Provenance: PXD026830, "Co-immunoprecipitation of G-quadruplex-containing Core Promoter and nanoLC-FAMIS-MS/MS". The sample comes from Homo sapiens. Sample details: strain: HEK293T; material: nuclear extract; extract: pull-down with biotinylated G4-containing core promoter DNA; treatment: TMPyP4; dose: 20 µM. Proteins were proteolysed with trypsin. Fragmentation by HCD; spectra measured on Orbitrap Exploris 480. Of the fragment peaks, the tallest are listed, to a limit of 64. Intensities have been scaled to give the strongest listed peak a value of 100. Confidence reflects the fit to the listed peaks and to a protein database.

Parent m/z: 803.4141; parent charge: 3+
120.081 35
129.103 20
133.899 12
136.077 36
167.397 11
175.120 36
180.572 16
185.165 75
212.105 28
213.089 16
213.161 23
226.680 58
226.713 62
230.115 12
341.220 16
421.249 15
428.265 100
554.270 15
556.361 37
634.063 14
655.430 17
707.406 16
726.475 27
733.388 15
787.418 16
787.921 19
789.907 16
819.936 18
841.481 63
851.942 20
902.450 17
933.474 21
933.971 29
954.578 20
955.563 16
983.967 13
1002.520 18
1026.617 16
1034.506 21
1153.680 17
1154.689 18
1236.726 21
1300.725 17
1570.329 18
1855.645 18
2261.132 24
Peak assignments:
  175.120 y1 +R
  428.265 y4 +PGV
  556.361 y5 +K
  655.430 y6 +V
  726.475 y7 +A
  421.249 y8++ +D
  954.578 y9 +I
  1153.680 y11 +QA
  1300.725 y12 +M[+15.9949]
  707.406 y13++ +L
  787.418 y14++ +C[+57.0215]
  851.942 y15++ +E
  933.474 y16++ +Y
  1034.506 y18++ +TT
  213.161 b2 +LV
  341.220 b3 +Q
  819.936 y15-CH4SO++
  1002.520 y18-CH4SO++
  185.165 a2
  212.105 internal-QT-H2O
  230.115 internal-QT
  136.077 imm(Y)
  787.921 y14++ iso1
  933.971 y16++ iso1
  1154.689 y11 iso1
Suggested sequence: LVQTTYEC[+57.0215]LM[+15.9949]QAIDAVKPGVR, confident, 99%
Modified residues: carbamidomethylation on C8 and oxidation on M10; Calculated monoisotopic mass: 2407.2240 Da; Observed mass: 2407.220 Da; Order not fixed by the main ion series: L1-V2, Q11-A12, P18-V20